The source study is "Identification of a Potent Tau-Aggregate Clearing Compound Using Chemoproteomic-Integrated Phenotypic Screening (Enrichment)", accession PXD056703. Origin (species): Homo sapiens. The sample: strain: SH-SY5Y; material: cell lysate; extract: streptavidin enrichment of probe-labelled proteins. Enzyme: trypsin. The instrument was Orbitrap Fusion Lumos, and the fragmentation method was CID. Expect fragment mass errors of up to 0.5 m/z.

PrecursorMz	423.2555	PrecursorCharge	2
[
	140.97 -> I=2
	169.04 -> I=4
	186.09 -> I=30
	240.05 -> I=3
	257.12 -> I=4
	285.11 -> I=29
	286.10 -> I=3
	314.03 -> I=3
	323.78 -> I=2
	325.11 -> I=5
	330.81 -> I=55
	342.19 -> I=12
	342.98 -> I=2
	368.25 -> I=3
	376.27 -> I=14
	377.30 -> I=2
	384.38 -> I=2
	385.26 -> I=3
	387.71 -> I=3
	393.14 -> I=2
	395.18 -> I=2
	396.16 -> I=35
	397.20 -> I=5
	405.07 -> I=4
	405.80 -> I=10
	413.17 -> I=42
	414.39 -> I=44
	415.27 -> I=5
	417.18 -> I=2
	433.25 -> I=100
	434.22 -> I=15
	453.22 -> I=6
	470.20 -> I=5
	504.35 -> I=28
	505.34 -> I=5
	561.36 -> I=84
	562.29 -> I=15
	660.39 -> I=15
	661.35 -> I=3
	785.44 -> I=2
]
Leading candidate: ANVGAGK[+229.1629] (prob. 0.99)
Elemental formula: C33[13C]4H65N10[15N]O11
Theoretical neutral mass: 844.4970 Da
Precursor error: -0.6 ppm
Share of listed intensity explained: 93%
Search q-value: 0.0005
Species: Homo sapiens
Observed mass: 844.496 Da
Order not shown by the fragments: none
Labelled peaks:
[
	140.97 -> I=2 <unassigned>
	169.04 -> I=4 <b2-NH3>
	186.09 -> I=30 <b2>
	240.05 -> I=3 <unassigned>
	257.12 -> I=4 <a3>
	285.11 -> I=29 <b3>
	286.10 -> I=3 <unassigned>
	314.03 -> I=3 <unassigned>
	323.78 -> I=2 <unassigned>
	325.11 -> I=5 <b4-NH3>
	330.81 -> I=55 <y5²⁺>
	342.19 -> I=12 <b4>
	342.98 -> I=2 <unassigned>
	368.25 -> I=3 <unassigned>
	376.27 -> I=14 <y1>
	377.30 -> I=2 <y1+i>
	384.38 -> I=2 <unassigned>
	385.26 -> I=3 <a5>
	387.71 -> I=3 <y6²⁺>
	393.14 -> I=2 <unassigned>
	395.18 -> I=2 <b5-H2O>
	396.16 -> I=35 <b5-NH3>
	397.20 -> I=5 <b5-NH3+i>
	405.07 -> I=4 <unassigned>
	405.80 -> I=10 <unassigned>
	413.17 -> I=42 <b5>
	414.39 -> I=44 <parent-H2O²⁺>
	415.27 -> I=5 <unassigned>
	417.18 -> I=2 <unassigned>
	433.25 -> I=100 <y2>
	434.22 -> I=15 <y2+i>
	453.22 -> I=6 <b6-NH3>
	470.20 -> I=5 <b6>
	504.35 -> I=28 <y3>
	505.34 -> I=5 <y3+i>
	561.36 -> I=84 <y4>
	562.29 -> I=15 <y4+i>
	660.39 -> I=15 <y5>
	661.35 -> I=3 <y5+i>
	785.44 -> I=2 <unassigned>
]